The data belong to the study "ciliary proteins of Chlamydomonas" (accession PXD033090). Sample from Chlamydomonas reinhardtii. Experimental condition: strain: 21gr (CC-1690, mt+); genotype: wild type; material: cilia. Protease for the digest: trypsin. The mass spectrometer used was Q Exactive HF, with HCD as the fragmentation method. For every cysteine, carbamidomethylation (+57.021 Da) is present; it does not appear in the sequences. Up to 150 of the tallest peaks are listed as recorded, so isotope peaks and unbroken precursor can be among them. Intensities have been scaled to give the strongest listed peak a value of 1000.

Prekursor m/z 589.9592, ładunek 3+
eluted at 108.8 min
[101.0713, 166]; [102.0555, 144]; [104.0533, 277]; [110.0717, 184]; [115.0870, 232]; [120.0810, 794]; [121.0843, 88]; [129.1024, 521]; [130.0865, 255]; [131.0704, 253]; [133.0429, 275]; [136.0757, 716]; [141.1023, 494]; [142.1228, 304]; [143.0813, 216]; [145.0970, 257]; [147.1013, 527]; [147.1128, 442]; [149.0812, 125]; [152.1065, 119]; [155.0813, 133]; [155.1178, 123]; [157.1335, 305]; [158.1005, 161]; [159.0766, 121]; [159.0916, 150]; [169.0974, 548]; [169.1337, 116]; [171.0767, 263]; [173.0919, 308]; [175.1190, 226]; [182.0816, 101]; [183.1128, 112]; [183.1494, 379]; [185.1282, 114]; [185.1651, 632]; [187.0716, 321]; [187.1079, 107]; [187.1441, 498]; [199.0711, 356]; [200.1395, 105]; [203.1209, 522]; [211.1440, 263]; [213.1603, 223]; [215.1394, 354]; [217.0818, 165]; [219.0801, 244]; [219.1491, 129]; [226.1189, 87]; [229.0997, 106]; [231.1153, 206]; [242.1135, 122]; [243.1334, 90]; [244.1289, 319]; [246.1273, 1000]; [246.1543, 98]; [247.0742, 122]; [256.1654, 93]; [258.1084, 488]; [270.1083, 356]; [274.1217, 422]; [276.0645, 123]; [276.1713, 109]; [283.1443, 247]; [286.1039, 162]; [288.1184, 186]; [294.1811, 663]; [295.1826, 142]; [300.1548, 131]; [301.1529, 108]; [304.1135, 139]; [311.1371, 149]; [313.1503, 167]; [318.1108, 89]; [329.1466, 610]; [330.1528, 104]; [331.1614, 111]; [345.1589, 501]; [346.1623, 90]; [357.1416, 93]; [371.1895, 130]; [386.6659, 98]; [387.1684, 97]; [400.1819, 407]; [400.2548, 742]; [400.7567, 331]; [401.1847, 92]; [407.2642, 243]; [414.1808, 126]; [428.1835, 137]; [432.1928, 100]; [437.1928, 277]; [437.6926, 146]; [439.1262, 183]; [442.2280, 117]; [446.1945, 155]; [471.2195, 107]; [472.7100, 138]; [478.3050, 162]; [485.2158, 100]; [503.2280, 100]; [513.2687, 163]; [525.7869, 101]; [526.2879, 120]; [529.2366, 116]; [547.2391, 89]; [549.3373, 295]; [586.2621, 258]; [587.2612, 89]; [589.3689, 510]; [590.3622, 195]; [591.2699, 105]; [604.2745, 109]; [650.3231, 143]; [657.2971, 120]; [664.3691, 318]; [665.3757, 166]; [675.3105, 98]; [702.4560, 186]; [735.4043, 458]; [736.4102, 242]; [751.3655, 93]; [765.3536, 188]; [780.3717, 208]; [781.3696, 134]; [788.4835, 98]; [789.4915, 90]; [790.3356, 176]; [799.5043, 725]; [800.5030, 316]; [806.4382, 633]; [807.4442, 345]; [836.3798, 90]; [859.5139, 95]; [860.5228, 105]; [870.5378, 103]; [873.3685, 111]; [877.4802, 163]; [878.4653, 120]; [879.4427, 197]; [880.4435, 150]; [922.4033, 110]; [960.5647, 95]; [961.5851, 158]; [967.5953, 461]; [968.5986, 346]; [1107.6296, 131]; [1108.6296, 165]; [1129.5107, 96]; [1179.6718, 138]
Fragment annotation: 120.0810 [immonium F], 121.0843 [immonium F M+1], 129.1024 [y1-H2O], 130.0865 [y1-NH3], 133.0429 [a1], 147.1128 [y1], 226.1189 [internal-ATA-H2O], 244.1289 [internal-ATA], 246.1273 [a2], 256.1654 [internal-AAI], 258.1084 [internal-AAD], 270.1083 [internal-TAD-H2O], 274.1217 [b2], 276.1713 [y2-H2O], 288.1184 [internal-TAD], 294.1811 [y2], 295.1826 [y2 M+1], 329.1466 [internal-AAAD], 330.1528 [internal-AAAD M+1], 331.1614 [internal-ASAT], 345.1589 [b3], 346.1623 [b3 M+1], 371.1895 [internal-DAAI], 407.2642 [y3], 414.1808 [b4-H2O], 432.1928 [b4], 478.3050 [y4], 485.2158 [b5-H2O], 503.2280 [b5], 549.3373 [y5], 586.2621 [b6-H2O], 587.2612 [b6-H2O M+1], 604.2745 [b6], 657.2971 [b7-H2O], 664.3691 [y6], 665.3757 [y6 M+1], 675.3105 [b7], 735.4043 [y7], 736.4102 [y7 M+1], 790.3356 [b8], 806.4382 [y8], 807.4442 [y8 M+1], 873.3685 [b9-H2O], 877.4802 [y9]
Proposed sequence: CLASATADTAAADAAIFK
Probability: 99%
Modified residues: only the fixed ones | Formula: C75H122N20O27S | Mass error: +2.8 ppm | Explained intensity: 35% | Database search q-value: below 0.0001 | Source protein: Flagellar associated protein (CHLRE_14g614850v5, A0A2K3CXH6) | Protein's organism: Chlamydomonas reinhardtii | Measured neutral mass: 1766.856 Da | Stretches of unproven order: C1-L2
Probably co-isolated: IVPAPITVTLR, charge 2, m/z 590.38; its peaks: 175.1190 [y1], 213.1603 [b2], 589.3689 [y5], 799.5043 [y7], 870.5378 [y8], 967.5953 [y9]